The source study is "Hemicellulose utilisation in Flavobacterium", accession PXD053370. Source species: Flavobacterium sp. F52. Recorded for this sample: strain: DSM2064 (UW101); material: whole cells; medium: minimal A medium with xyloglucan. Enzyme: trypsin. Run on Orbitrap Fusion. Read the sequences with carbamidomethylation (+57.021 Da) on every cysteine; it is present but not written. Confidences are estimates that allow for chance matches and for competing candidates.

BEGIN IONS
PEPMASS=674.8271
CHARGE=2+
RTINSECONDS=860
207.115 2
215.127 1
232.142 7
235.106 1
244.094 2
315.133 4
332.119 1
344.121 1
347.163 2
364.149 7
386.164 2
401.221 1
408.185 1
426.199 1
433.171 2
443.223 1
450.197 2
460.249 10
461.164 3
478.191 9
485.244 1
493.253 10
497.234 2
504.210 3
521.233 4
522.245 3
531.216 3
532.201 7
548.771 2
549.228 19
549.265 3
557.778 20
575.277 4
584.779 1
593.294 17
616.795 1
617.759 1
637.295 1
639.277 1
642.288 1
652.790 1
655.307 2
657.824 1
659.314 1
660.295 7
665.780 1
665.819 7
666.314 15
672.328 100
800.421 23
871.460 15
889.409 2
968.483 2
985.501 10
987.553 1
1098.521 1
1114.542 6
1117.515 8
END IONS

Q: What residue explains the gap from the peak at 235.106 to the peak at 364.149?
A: For a gap of 129.043, the match is glutamate (E), with residue mass 129.043.

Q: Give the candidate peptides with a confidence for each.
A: YAENAKPDLDGR, almost certain, 99%

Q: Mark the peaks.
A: 232.142 y2, 347.163 y3, 460.249 y4, 575.277 y5, 672.328 y6, 800.421 y7, 871.460 y8, 985.501 y9, 493.253 y9^2+, 1114.542 y10, 557.778 y10^2+, 593.294 y11^2+, 235.106 b2, 364.149 b3, 478.191 b4, 549.228 b5, 889.409 b8, 1117.515 b10, 443.223 y4-17, 655.307 y6-17, 968.483 y9-17, 548.771 y10-18^2+, 549.265 y10-17^2+, 584.779 y11-17^2+, 461.164 b4-17, 531.216 b5-18, 532.201 b5-17, 659.314 b6-18, 660.295 b6-17, 207.115 a2, 450.197 a4, 521.233 a5, 665.819 precursor-18^2+, 666.314 precursor-17^2+, 244.094 internal EN, 386.164 internal AENA

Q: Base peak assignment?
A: m/z 672.328 is y6: the last 6 residues (PDLDGR), charge 1+.

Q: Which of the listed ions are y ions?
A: y2, y3, y4, y5, y6, y7, y8, y9, y10 and y11.